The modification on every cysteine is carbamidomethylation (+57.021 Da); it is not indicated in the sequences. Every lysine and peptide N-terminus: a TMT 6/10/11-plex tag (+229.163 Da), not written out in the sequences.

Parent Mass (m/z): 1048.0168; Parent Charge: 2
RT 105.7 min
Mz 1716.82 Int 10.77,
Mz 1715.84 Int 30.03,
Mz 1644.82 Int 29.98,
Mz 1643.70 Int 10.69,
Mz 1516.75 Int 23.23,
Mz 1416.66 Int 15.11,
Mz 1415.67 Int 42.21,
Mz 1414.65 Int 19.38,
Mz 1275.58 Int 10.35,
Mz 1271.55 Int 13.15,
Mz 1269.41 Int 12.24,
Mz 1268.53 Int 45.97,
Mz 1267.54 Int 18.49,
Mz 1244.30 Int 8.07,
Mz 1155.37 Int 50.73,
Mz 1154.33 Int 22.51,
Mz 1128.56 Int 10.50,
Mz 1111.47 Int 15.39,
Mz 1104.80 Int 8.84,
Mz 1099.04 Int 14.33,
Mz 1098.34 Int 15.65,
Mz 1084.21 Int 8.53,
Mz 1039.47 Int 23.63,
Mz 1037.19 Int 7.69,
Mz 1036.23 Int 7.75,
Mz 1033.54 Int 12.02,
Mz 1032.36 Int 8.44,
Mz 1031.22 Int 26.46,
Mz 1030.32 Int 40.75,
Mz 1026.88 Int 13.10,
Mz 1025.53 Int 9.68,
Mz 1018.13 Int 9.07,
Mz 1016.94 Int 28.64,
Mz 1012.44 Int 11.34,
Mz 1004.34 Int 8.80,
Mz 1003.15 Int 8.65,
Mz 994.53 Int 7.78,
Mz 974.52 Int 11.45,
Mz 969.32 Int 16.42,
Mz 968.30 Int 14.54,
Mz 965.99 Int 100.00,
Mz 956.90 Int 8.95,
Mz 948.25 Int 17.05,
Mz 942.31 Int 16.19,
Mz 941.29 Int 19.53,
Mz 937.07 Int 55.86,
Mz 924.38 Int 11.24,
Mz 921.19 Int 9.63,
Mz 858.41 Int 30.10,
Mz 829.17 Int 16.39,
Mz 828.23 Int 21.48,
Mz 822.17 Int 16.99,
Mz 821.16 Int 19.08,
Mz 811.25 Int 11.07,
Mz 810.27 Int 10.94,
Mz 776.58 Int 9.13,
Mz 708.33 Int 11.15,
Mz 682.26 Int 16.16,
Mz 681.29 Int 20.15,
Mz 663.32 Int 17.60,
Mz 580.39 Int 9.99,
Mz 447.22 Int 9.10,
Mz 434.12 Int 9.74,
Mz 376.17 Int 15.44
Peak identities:
681.29 → y6
828.23 → y7
941.29 → y8
708.33 → b4
821.16 → b5
968.30 → b6
1025.53 → b7
1154.33 → b8
1267.54 → b9
1414.65 → b10
1643.70 → b12
434.12 → y4-18
810.27 → y7-18
811.25 → y7-17
924.38 → y8-17
Sequence: YAEDIFGELFTQANTF
Conf.: very strong, 99%
Mods: only the fixed ones; Elemental formula: C95[13C]4H140N19[15N]O30; Theoretical neutral mass: 2094.0149 Da; Error: +2.0 ppm; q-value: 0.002; Taxon: Homo sapiens; Observed mass: 2094.019 Da

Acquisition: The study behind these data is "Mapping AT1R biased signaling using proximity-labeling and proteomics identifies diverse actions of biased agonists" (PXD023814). The origin of the sample is Homo sapiens. Digestion of the proteins employed trypsin. The fragmentation method was CID. Fragment masses are of low resolution, good to about 0.5 m/z.